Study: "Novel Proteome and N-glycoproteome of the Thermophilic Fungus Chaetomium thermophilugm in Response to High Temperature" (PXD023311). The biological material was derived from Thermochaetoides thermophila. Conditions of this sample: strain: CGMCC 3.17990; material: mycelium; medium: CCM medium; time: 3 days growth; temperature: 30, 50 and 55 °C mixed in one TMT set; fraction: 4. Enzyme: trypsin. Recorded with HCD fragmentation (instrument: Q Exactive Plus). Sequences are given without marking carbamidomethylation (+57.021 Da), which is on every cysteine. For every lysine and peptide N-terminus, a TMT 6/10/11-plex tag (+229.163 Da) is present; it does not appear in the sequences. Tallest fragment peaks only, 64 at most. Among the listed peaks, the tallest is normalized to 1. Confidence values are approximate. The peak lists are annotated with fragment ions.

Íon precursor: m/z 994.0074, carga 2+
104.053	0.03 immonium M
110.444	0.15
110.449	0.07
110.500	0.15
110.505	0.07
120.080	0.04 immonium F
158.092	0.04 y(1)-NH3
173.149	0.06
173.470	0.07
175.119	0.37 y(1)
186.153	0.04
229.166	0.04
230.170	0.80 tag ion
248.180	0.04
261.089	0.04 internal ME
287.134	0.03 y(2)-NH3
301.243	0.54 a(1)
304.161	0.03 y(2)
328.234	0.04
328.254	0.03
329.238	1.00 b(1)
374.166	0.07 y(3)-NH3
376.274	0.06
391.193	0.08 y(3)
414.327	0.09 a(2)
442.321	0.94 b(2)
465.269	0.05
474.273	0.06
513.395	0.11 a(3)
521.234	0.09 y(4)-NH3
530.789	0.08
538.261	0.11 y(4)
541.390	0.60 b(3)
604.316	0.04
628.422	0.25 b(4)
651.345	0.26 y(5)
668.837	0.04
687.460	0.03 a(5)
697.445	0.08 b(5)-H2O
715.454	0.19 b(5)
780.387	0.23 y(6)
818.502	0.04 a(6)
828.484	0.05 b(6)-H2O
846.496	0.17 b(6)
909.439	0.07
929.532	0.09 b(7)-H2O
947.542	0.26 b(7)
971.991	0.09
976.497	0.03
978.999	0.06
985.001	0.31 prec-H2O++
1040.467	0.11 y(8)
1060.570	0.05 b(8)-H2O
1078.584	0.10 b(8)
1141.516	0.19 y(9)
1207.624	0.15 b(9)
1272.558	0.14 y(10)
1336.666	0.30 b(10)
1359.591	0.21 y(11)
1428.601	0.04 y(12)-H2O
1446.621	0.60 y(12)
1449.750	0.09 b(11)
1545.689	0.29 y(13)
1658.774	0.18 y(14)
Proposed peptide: VLVSSMTMEEIFSER (prob. 0.99)
Mods: only the fixed ones
Formula: C83[13C]4H144N19[15N]O28S2
Mass error: -0.1 ppm
Cleavages seen: 14 of 14
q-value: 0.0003
From protein: Band 7 domain-containing protein (CTHT_0019930, G0S372)
Protein positions: 151-165
Order not shown by the fragments: none